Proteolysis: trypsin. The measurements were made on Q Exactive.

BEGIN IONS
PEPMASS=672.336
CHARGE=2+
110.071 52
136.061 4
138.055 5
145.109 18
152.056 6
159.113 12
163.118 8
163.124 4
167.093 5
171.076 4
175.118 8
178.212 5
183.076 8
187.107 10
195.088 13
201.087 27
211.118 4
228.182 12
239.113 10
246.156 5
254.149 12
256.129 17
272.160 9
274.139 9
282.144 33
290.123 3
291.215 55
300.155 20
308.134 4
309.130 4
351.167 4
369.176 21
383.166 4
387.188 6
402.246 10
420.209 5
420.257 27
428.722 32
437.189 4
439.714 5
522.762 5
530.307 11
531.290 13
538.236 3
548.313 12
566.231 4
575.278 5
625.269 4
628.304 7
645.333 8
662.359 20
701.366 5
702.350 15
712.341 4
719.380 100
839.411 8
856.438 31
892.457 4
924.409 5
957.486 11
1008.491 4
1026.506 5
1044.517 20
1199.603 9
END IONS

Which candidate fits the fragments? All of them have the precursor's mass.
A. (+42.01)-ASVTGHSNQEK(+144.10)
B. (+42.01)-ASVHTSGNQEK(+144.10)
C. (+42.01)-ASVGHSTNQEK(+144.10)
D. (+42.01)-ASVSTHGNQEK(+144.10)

The answer is (+42.01)-ASVSTHGNQEK(+144.10), option D.

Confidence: confident, 99%
Assignments: 110.071 imm. H; 145.109 tag ion; 159.113 internal-SV-CO; 167.093 internal-HG-CO; 183.076 b(2)-H2O; 187.107 internal-SV; 195.088 internal-HG; 201.087 b(2); 211.118 internal-TH-CO; 239.113 internal-TH; 256.129 internal-SVS-H2O; 272.160 a(3); 274.139 internal-SVS; 282.144 b(3)-H2O; 291.215 y(1); 300.155 b(3); 309.130 internal-HGN; 369.176 b(4)-H2O; 383.166 internal-STHG; 387.188 b(4); 402.246 y(2)-H2O; 420.209 y(6)-NH3^2; 420.257 y(2); 428.722 y(6)^2; 437.189 internal-HGNQ; 522.762 y(8)^2; 530.307 y(3)-H2O; 531.290 y(3)-NH3; 548.313 y(3); 645.333 y(4)-NH3; 662.359 y(4); 701.366 y(5)-H2O; 702.350 y(5)-NH3; 719.380 y(5); 839.411 y(6)-NH3; 856.438 y(6); 924.409 b(9); 957.486 y(7); 1026.506 y(8)-H2O; 1044.517 y(8)